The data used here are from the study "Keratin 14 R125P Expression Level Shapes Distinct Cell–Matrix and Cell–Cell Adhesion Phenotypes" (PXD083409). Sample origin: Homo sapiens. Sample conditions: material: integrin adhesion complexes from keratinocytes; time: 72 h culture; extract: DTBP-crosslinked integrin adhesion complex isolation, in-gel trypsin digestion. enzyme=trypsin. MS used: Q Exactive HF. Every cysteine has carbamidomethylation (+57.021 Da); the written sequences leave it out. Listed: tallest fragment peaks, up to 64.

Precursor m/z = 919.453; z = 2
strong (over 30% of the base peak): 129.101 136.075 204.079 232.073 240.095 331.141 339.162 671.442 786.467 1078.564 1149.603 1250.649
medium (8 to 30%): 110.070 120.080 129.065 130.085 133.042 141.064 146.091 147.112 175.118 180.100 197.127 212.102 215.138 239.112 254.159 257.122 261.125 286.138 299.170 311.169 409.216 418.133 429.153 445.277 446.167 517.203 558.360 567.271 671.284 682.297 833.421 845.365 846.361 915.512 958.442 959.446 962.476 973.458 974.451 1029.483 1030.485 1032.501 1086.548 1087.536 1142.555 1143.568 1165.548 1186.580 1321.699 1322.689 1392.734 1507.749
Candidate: CAVDAATAYEN(+0.98)ILNAIK - 0.99
PTMs: deamidation on N11
Intensity explained: 51%
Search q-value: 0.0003
Observed mass: 1836.891 Da
Residues the ladder does not order: C1-A2, N14-I16
Peak assignments: 129.101: y1-H2O, 130.085: y1-NH3, 133.042: a1, 136.075: imm Y, 147.112: y1, 204.079: a2, 232.073: b2, 286.138: internal AVD, 299.170: internal LNA, 331.141: b3, 445.277: y4, 446.167: b4, 517.203: b5, 558.360: y5, 671.284: b7-H2O, 671.442: y6, 786.467: y7, 915.512: y8, 1078.564: y9, 1149.603: y10, 1250.649: y11, 1321.699: y12, 1392.734: y13, 1507.749: y14